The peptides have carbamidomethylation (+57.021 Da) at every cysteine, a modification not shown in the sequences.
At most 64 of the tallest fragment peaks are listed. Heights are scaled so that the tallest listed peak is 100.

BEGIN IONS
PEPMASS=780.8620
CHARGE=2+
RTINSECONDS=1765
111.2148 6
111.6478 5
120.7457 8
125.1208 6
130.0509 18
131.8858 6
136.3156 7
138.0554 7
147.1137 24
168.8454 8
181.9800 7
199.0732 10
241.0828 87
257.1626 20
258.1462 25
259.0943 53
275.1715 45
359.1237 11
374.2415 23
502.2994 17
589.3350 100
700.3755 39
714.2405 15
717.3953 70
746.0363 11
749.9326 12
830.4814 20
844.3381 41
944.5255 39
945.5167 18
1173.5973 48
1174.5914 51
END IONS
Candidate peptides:
#1 (carb)-SEENNNLQSQVQK (0.90)
Modified residues: carbamylation on the N-terminus
Chemical formula: C61H101N21O27
Calculated mass: 1559.7176 Da
Mass error: -5.2 ppm
Measured neutral mass: 1559.709 Da
Fragment annotation: 589.3350 y5, 241.0828 int. EE-H2O, 717.3953 y6, 259.0943 int. EE, 275.1715 y2, 844.3381 b7, 944.5255 y8, 700.3755 y6-NH3, 258.1462 y2-NH3, 147.1137 y1, 374.2415 y3, 830.4814 y7, 257.1626 y2-H2O, 502.2994 y4, 714.2405 b6-NH3

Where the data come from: Biological source: Homo sapiens. Method used for fragmentation: HCD.